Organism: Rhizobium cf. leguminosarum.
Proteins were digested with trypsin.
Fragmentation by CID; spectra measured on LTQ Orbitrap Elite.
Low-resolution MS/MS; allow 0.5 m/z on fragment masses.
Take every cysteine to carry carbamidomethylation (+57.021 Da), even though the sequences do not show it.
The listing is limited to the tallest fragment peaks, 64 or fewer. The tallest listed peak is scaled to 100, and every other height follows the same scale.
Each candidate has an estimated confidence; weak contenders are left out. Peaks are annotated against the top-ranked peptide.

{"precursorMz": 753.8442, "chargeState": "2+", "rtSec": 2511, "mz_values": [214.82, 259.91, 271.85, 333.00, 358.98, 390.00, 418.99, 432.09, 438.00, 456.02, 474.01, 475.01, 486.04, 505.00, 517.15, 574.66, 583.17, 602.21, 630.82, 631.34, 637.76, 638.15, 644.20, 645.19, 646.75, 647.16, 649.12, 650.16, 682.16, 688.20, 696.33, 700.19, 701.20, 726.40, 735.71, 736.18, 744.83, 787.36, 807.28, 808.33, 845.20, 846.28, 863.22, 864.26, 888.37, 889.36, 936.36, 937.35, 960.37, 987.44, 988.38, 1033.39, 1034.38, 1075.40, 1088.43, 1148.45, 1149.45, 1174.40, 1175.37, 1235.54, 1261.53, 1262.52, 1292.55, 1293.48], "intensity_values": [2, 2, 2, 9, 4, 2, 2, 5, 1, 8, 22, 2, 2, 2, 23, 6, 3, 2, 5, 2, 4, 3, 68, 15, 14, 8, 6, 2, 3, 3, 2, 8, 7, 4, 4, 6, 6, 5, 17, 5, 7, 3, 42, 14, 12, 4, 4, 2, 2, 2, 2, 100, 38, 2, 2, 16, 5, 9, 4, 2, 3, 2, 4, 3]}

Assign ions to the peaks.
333.00 is y3 | 358.98 is b4 | 432.09 is y4 | 456.02 is b5-H2O | 474.01 is b5 | 475.01 is b5 isotope | 517.15 is y9(2+) | 574.66 is y10(2+) | 644.20 is y6 | 645.19 is y6 isotope | 646.75 is y12(2+) | 682.16 is b7-H2O | 696.33 is y13(2+) | 700.19 is b7 | 744.83 is precursor-H2O(2+) | 807.28 is y7 | 808.33 is y7 isotope | 845.20 is b8-H2O | 846.28 is b8-H2O isotope | 863.22 is b8 | 864.26 is b8 isotope | 936.36 is y8 | 937.35 is y8 isotope | 960.37 is b9 | 1033.39 is y9 | 1034.38 is y9 isotope | 1075.40 is b10 | 1148.45 is y10 | 1149.45 is y10 isotope | 1174.40 is b11 | 1175.37 is b11 isotope | 1261.53 is b12 | 1262.52 is b12 isotope | 1292.55 is y12 | 1293.48 is y12 isotope

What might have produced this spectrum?
#1 DVGSDPEYPDVSAR, 0.90

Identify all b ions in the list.
b4, b5, b7, b8, b9, b10, b11 and b12.